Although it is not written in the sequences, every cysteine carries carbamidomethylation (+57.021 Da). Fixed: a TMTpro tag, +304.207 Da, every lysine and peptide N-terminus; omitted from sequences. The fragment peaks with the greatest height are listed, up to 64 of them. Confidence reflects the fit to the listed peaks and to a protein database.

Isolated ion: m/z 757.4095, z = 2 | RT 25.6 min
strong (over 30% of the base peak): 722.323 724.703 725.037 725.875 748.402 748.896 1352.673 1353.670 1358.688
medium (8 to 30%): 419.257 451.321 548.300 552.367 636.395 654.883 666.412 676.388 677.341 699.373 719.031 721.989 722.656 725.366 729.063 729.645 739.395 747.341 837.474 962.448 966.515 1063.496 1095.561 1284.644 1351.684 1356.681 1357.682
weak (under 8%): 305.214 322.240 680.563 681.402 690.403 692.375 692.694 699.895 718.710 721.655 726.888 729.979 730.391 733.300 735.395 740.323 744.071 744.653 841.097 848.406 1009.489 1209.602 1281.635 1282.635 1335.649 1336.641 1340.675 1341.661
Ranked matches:
1) NEEGNNTK: 0.99
Modified residues: only the fixed ones | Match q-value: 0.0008 | From protein: tRNA (guanine(26)-N(2))-dimethyltransferase (PF3D7_1319300, Q8IEC3) | Taxon: Plasmodium falciparum | Precursor neutral mass: 1512.804 Da | Stretches of unproven order: G4-N5
Marked peaks: 451.321 [y1]; 552.367 [y2]; 666.412 [y3]; 837.474 [y5]; 966.515 [y6]; 1095.561 [y7]; 419.257 [b1]; 548.300 [b2]; 677.341 [b3]; 848.406 [b5]; 962.448 [b6]; 1063.496 [b7]; 748.402 [precursor-18(2+)]; 748.896 [precursor-17(2+)]; 305.214 [tag ion]

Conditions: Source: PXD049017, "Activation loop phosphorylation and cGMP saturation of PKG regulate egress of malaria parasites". Sample organism: Plasmodium falciparum 3D7. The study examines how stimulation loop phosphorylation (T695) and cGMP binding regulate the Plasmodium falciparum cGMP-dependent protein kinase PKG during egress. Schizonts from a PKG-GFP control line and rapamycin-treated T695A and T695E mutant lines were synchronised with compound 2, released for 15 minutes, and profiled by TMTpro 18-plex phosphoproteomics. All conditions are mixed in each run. The proteins had been digested by trypsin. The measurements used Orbitrap Eclipse as the mass spectrometer and CID for fragmentation.